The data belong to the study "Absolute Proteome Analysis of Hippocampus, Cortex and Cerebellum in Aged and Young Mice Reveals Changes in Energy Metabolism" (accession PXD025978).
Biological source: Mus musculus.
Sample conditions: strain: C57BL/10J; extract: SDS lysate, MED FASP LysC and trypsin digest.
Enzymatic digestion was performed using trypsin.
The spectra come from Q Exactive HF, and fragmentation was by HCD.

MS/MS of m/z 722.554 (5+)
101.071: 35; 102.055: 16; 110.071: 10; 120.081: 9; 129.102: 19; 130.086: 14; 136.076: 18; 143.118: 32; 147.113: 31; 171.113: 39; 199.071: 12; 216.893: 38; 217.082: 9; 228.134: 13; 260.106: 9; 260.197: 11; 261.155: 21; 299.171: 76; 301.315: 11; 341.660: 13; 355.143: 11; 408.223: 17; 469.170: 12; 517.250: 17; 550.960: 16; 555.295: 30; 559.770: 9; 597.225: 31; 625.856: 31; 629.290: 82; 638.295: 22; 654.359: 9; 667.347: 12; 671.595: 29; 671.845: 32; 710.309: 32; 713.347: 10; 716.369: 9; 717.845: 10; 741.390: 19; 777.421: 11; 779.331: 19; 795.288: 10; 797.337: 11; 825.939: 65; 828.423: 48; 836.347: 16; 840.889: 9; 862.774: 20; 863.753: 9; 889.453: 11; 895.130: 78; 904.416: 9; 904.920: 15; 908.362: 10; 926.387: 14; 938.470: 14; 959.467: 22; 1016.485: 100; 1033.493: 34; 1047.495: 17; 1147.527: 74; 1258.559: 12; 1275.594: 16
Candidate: DTHDQLSEPSEVRSYVDPSTDERLSYTQLLK
Estimated confidence: fairly confident, 90%
Runners-up: none found
Elemental formula: C154H242N42O58 | Calculated monoisotopic mass: 3607.7278 Da | Matched intensity: 33% | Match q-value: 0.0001 | Source protein: Plectin (Plec, Q9QXS1) | Precursor neutral mass: 3607.734 Da | Residues the ladder does not order: D1-T2, H3-D4, S10-D17, P18-D21, E22-L29
Peak identities: {"y1": 147.113, "y2": 260.197, "y10^2": 625.856, "y14^2": 825.939, "y14^3": 550.960, "y22^3": 862.774, "y23^3": 895.130, "b2": 217.082, "b4": 469.170, "b5": 597.225, "b6": 710.309, "b7": 797.337, "b8": 926.387, "y1-H2O": 129.102, "y1-NH3": 130.086, "b2-H2O": 199.071, "b7-H2O": 779.331, "imm Q": 101.071, "imm E": 102.055, "imm H": 110.071, "imm Y": 136.076}